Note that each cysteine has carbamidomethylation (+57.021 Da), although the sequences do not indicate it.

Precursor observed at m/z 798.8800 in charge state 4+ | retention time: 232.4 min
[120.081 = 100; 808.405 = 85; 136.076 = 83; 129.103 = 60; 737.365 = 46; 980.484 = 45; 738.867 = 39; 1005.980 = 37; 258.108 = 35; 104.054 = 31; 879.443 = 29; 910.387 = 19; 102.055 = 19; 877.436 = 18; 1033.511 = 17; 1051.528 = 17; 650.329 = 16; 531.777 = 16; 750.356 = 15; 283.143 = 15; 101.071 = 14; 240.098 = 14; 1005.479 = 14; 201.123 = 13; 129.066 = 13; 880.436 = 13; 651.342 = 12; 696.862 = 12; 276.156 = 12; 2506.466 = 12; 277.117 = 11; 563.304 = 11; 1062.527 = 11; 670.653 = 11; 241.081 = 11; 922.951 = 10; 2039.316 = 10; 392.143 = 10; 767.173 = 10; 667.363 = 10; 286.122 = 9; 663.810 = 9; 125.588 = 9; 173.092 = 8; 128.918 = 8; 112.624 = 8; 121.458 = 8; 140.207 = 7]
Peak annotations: y2+ 276.16 | y5+ 563.30 | y6+ 650.33 | y7+ 737.37 | y8+ 808.41 | y9+ 879.44 | y10+ 980.48 | y11+ 1051.53 | b16++ 1005.98 | y1-H2O+ 129.10 | y11-H2O+ 1033.51 | AT internal 173.09 | SL internal 201.12 | FE internal 277.12 | DFE internal 392.14 | immonium E 102.06 | immonium M 104.05 | immonium F 120.08 | immonium Y 136.08
Interpretation: [Carbamyl]-DIKEKLCYVALDFENEMATAASSSSLEK
Match probability: 90%
Modifications: carbamylation on the N-terminus
Mass error: -2.9 ppm
Bonds covered: 9 of 27
Observed mass: 3191.491 Da
Residues the ladder does not order: D1-E16, S24-L26, E27-K28

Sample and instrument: Biological source: Homo sapiens. Recorded for this sample: material: peripheral blood mononuclear cells; treatment: inflammatory stimulation plus dexamethasone; extract: nuclear proteins; method: Q Exactive LC-MS/MS. Digestion protease: trypsin. Fragment ions were generated by HCD.